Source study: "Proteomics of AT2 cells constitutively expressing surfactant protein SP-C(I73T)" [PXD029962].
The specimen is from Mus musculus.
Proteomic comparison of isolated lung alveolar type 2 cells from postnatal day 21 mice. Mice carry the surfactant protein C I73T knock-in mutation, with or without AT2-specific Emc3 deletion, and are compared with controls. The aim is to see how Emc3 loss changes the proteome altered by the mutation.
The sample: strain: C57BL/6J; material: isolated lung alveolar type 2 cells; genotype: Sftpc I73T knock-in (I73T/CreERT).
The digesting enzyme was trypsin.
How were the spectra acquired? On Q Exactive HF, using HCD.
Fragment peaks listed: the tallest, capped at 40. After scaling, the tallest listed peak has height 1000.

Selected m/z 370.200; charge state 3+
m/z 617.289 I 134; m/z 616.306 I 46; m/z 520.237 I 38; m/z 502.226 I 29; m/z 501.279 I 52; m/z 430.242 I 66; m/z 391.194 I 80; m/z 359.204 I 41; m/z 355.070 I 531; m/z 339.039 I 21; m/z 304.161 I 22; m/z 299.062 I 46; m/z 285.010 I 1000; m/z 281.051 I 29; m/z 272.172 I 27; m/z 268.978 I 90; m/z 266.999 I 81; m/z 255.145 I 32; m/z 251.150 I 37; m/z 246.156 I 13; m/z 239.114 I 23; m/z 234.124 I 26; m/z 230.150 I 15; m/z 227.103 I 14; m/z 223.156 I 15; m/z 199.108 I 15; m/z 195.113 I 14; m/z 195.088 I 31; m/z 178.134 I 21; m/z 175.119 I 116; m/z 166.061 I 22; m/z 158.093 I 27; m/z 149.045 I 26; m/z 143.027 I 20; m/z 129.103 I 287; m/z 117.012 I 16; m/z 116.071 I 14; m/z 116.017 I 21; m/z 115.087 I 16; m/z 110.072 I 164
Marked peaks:
175.119 y1 +R
272.172 y2 +P
359.204 y3 +S
430.242 y4 +A
501.279 y5 +A
616.306 y6 +D
251.150 b2 +LH
158.093 y1-NH3
255.145 y2-NH3
223.156 a2
110.072 imm(H)
Candidates, best first:
* LHGGKDAASPR: high
PTMs: none
Monoisotopic mass: 1107.5785 Da
Matched intensity: 19%
Cleavages seen: 7 of 10
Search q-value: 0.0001
Organism: Mus musculus
Precursor neutral mass: 1107.578 Da